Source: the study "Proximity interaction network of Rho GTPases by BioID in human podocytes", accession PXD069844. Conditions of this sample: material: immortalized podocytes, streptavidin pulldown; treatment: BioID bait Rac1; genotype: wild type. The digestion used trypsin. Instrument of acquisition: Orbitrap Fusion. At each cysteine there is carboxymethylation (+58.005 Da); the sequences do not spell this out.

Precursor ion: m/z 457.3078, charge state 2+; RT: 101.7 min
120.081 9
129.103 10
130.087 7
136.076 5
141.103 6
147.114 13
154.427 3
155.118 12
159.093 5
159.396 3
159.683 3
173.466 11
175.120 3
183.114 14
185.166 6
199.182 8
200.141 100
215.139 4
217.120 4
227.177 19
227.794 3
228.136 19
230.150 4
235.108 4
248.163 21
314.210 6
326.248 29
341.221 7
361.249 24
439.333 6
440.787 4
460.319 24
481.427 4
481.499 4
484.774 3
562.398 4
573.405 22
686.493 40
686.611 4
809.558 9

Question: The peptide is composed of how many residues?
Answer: 8 amino acid residues.

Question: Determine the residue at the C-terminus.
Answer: K, that is, lysine.

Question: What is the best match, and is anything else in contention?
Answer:
* NILIVLTK - secure

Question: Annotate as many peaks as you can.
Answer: 129.10 -> y1-18; 130.09 -> y1-17; 147.11 -> y1; 199.18 -> int(IL-28); 200.14 -> a2; 215.14 -> int(LT); 227.18 -> int(IL); 228.14 -> b2; 230.15 -> y2-18; 248.16 -> y2; 314.21 -> int(VLT); 326.25 -> int(LIV); 341.22 -> b3; 361.25 -> y3; 439.33 -> int(ILIV); 460.32 -> y4; 573.41 -> y5; 686.49 -> y6

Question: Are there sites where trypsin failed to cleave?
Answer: There are none.

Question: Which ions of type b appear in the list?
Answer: b2 and b3.

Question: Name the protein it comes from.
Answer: THO complex subunit 2 (THOC2, Q8NI27), residues 1122 to 1129.

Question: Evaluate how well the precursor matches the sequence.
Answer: m/z (calc) = 457.3077; error = +0.3 ppm.